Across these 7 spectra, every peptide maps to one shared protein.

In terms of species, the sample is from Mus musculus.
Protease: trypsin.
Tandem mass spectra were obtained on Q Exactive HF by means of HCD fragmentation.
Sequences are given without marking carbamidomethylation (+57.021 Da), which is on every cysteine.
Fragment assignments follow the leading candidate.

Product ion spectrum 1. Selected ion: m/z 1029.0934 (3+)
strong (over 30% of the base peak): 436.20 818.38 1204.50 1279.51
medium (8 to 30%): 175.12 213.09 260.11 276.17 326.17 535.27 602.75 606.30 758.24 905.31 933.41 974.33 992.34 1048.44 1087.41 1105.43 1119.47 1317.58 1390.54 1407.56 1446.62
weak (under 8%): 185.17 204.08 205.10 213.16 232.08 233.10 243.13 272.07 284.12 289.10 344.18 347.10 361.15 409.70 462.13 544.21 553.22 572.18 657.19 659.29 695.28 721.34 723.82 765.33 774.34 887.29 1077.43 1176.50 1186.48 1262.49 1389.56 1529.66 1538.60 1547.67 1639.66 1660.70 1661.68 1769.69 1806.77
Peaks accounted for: 175.12 = y1+ | 185.17 = internal IV-CO | 204.08 = internal CA-CO | 205.10 = internal TM-CO | 213.09 = internal DP | 213.16 = internal IV | 232.08 = internal CA | 233.10 = internal TM | 243.13 = internal IE | 260.11 = internal MQ | 276.17 = y2+ | 284.12 = internal PDA | 289.10 = internal QC | 326.17 = internal IET-H2O | 344.18 = internal IET | 347.10 = internal CAD | 361.15 = internal TMQ | 409.70 = y7++ | 436.20 = y3+ | 462.13 = internal CADD | 535.27 = y4+ | 544.21 = b9-H2O++ | 553.22 = b9++ | 602.75 = b10++ | 606.30 = y5+ | 657.19 = b5+ | 659.29 = b11++ | 695.28 = y12-H2O++ | 723.82 = b12++ | 758.24 = b6+ | 765.33 = b13-H2O++ | 774.34 = b13++ | 818.38 = y7+ | 887.29 = b7-H2O+ | 905.31 = b7+ | 933.41 = y8+ | 974.33 = b8-H2O+ | 992.34 = b8+ | 1048.44 = y9+ | 1077.43 = a9+ | 1087.41 = b9-H2O+ | 1105.43 = b9+ | 1119.47 = y10+ | 1176.50 = a10+ | 1186.48 = b10-H2O+ | 1204.50 = b10+ | 1279.51 = y11+ | 1317.58 = b11+ | 1389.56 = y12-H2O+ | 1390.54 = y12-NH3+ | 1407.56 = y12+ | 1446.62 = b12+ | 1529.66 = b13-H2O+ | 1538.60 = y13+ | 1547.67 = b13+ | 1639.66 = y14+ | 1660.70 = b14-H2O+ | 1806.77 = b15+
Ranking:
1. DCEDHTFSIVIETMQCADDPDAVCTR: confident, 99%

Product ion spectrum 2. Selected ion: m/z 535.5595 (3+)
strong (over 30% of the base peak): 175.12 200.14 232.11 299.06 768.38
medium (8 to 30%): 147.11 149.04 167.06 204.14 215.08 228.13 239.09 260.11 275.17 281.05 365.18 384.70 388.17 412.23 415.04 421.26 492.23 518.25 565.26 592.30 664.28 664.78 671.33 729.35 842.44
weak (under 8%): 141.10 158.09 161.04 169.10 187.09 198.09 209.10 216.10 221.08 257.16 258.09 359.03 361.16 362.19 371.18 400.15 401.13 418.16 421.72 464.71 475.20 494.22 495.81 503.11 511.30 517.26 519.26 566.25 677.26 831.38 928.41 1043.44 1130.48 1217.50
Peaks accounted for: 147.11 = y1+ | 198.09 = internal QS-H2O | 200.14 = internal VQ-CO | 204.14 = y2+ | 209.10 = internal HA | 216.10 = internal QS | 228.13 = internal VQ | 232.11 = a2+ | 257.16 = y3-H2O+ | 258.09 = internal CP | 260.11 = b2+ | 275.17 = y3+ | 384.70 = y7++ | 388.17 = b3+ | 412.23 = y4+ | 418.16 = internal QSSD | 464.71 = y8++ | 494.22 = internal PCVH | 511.30 = y5+ | 565.26 = internal PCVHA | 664.28 = y12-H2O++ | 664.78 = y12-H2O++ 13C | 671.33 = y6+ | 677.26 = b6+ | 768.38 = y7+ | 928.41 = y8+ | 1043.44 = y9+ | 1130.48 = y10+ | 1217.50 = y11+
Ranking:
1. CVQSSDCPCVHAGK: confident, 99%

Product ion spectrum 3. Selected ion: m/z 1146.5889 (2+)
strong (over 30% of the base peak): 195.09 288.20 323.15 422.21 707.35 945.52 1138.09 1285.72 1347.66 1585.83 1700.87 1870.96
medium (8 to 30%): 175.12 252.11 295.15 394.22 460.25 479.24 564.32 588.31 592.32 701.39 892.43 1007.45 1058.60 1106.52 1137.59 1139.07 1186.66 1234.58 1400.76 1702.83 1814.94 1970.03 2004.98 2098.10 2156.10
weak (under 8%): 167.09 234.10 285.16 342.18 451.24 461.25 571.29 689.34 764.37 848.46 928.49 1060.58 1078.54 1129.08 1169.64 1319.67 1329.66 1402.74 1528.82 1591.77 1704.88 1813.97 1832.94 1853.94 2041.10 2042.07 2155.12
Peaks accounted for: 167.09 = a2+ | 175.12 = y1+ | 195.09 = b2+ | 234.10 = b3-H2O+ | 252.11 = b3+ | 285.16 = internal GGAV | 288.20 = y2+ | 295.15 = a4+ | 323.15 = b4+ | 394.22 = a5+ | 422.21 = b5+ | 451.24 = a6+ | 460.25 = y4+ | 479.24 = b6+ | 564.32 = a7+ | 571.29 = y5-NH3+ | 588.31 = y5+ | 592.32 = b7+ | 689.34 = b8-H2O+ | 701.39 = y6+ | 707.35 = b8+ | 764.37 = b9+ | 848.46 = y7+ | 892.43 = b10+ | 928.49 = y8-NH3+ | 945.52 = y8+ | 1007.45 = b11+ | 1058.60 = y9+ | 1106.52 = b12+ | 1137.59 = parent-H2O++ | 1138.09 = parent-NH3++ | 1169.64 = y10-NH3+ | 1186.66 = y10+ | 1234.58 = b13+ | 1285.72 = y11+ | 1319.67 = a14+ | 1329.66 = b14-H2O+ | 1347.66 = b14+ | 1400.76 = y12+ | 1528.82 = y13+ | 1585.83 = y14+ | 1591.77 = b16+ | 1700.87 = y15+ | 1704.88 = b17+ | 1832.94 = b18+ | 1853.94 = y17-NH3+ | 1870.96 = y17+ | 1970.03 = y18+ | 2004.98 = b20+ | 2098.10 = y20+ | 2155.12 = y21+
Ranking:
1. HGGAVGIDGQDVQLPFLQGDLR: confident, 99%

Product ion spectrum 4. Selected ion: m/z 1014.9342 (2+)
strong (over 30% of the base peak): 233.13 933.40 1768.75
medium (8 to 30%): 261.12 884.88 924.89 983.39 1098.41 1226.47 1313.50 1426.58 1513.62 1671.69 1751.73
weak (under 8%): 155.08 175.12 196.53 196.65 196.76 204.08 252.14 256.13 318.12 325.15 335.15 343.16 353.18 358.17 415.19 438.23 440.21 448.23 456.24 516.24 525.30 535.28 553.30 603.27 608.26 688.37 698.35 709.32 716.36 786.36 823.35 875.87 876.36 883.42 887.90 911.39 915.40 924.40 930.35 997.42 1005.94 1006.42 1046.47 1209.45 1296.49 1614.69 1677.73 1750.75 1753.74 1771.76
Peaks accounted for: 155.08 = internal PG | 175.12 = y1+ | 233.13 = a2+ | 252.14 = internal PPG | 256.13 = internal PGT | 261.12 = b2+ | 318.12 = y2-NH3+ | 335.15 = y2+ | 343.16 = internal PGTS | 353.18 = internal PPGT | 358.17 = b3+ | 415.19 = b4+ | 440.21 = internal PPGTS | 448.23 = y3+ | 456.24 = internal PGTSL | 516.24 = b5+ | 553.30 = internal PPGTSL | 603.27 = b6+ | 608.26 = y4+ | 688.37 = a7+ | 698.35 = b7-H2O+ | 709.32 = y5+ | 716.36 = b7+ | 823.35 = y6+ | 875.87 = y15-H2O++ | 876.36 = y15-NH3++ | 884.88 = y15++ | 924.40 = y16-H2O++ | 924.89 = y16-NH3++ | 933.40 = y16++ | 983.39 = y7+ | 1005.94 = parent-H2O++ | 1006.42 = parent-NH3++ | 1046.47 = b10+ | 1098.41 = y8+ | 1209.45 = y9-NH3+ | 1226.47 = y9+ | 1296.49 = y10-NH3+ | 1313.50 = y10+ | 1426.58 = y11+ | 1513.62 = y12+ | 1671.69 = y14+ | 1750.75 = y15-H2O+ | 1751.73 = y15-NH3+ | 1768.75 = y15+
Ranking:
1. YPPGTSLSQDCNTCICR: confident, 99%

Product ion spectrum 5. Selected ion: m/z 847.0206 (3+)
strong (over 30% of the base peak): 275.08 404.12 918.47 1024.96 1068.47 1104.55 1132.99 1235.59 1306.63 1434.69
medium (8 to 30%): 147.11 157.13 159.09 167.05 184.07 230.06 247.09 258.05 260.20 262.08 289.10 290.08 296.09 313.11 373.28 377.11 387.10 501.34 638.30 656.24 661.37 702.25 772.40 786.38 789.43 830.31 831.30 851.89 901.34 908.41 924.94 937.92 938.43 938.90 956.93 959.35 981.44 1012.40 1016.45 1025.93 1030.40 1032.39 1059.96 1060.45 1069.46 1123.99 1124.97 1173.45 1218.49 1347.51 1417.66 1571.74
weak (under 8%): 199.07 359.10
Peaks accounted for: 147.11 = y1+ | 159.09 = immonium W | 247.09 = a2+ | 258.05 = b2-NH3+ | 260.20 = y2+ | 262.08 = internal CE-CO | 275.08 = b2+ | 289.10 = internal QC | 290.08 = internal CE | 359.10 = internal CES-H2O | 373.28 = y3+ | 377.11 = internal CES | 387.10 = b3-NH3+ | 404.12 = b3+ | 501.34 = y4+ | 661.37 = y5+ | 772.40 = y6-NH3+ | 786.38 = y12++ | 789.43 = y6+ | 851.89 = y13++ | 918.47 = y7+ | 937.92 = y15++ | 938.43 = y15++ 13C | 981.44 = y16++ | 1016.45 = y17-NH3++ | 1024.96 = y17++ | 1059.96 = y18-NH3++ | 1068.47 = y18++ | 1104.55 = y8+ | 1123.99 = y19-H2O++ | 1132.99 = y19++ | 1235.59 = y9+ | 1306.63 = y10+ | 1417.66 = y11-NH3+ | 1434.69 = y11+ | 1571.74 = y12+
Ranking:
1. NCESSSGDMHQAMWEQCQLLK: confident, 99%

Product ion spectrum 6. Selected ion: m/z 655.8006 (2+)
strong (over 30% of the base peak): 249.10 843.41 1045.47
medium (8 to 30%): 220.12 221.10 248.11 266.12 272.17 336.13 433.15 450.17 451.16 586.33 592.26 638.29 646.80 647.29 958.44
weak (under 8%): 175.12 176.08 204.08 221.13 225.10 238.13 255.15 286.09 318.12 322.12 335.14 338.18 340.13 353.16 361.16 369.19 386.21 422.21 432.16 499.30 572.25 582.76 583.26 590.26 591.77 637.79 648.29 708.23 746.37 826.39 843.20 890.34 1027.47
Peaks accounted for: 175.12 = y1+ | 225.10 = internal HS | 238.13 = a2+ | 248.11 = b2-H2O+ | 249.10 = b2-NH3+ | 255.15 = y2-NH3+ | 266.12 = b2+ | 272.17 = y2+ | 335.14 = b3-H2O+ | 336.13 = b3-NH3+ | 340.13 = internal HSD | 353.16 = b3+ | 369.19 = y3-NH3+ | 386.21 = y3+ | 422.21 = y7++ | 450.17 = b4-H2O+ | 451.16 = b4-NH3+ | 499.30 = y4+ | 572.25 = internal PCSLN | 582.76 = y10-H2O++ | 583.26 = y10-NH3++ | 586.33 = y5+ | 591.77 = y10++ | 646.80 = parent-H2O++ | 647.29 = parent-NH3++ | 746.37 = y6+ | 826.39 = y7-NH3+ | 843.41 = y7+ | 958.44 = y8+ | 1027.47 = y9-H2O+ | 1045.47 = y9+
Ranking:
1. QHSDPCSLNPR: confident, 99%

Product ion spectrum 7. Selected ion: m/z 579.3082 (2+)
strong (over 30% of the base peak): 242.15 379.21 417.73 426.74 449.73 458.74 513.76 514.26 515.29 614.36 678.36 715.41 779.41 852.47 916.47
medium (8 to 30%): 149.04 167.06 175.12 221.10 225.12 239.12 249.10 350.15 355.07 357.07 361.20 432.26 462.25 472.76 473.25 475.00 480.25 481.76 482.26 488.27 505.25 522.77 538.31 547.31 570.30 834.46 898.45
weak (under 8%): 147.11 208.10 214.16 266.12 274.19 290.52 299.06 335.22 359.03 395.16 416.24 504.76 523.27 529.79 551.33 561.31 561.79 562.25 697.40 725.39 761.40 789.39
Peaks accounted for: 175.12 = y1+ | 214.16 = a2+ | 221.10 = internal HT-H2O | 225.12 = b2-NH3+ | 239.12 = internal HT | 242.15 = b2+ | 266.12 = internal QH | 274.19 = y2+ | 379.21 = b3+ | 426.74 = y8-CH4SO++ | 432.26 = y4+ | 449.73 = y8-H2O++ | 458.74 = y8++ | 462.25 = b4-H2O+ | 480.25 = b4+ | 513.76 = y9-H2O++ | 514.26 = y9-NH3++ | 515.29 = y5-CH4SO+ | 522.77 = y9++ | 547.31 = parent-CH4SO++ | 561.31 = b5-H2O+ | 570.30 = parent-H2O++ | 614.36 = y6-CH4SO+ | 678.36 = y6+ | 715.41 = y7-CH4SO+ | 761.40 = y7-H2O+ | 779.41 = y7+ | 852.47 = y8-CH4SO+ | 898.45 = y8-H2O+ | 916.47 = y8+
Ranking:
1. IQHTVM(ox)ASVR: confident, 99%

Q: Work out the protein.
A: von Willebrand factor (Vwf, Q8CIZ8).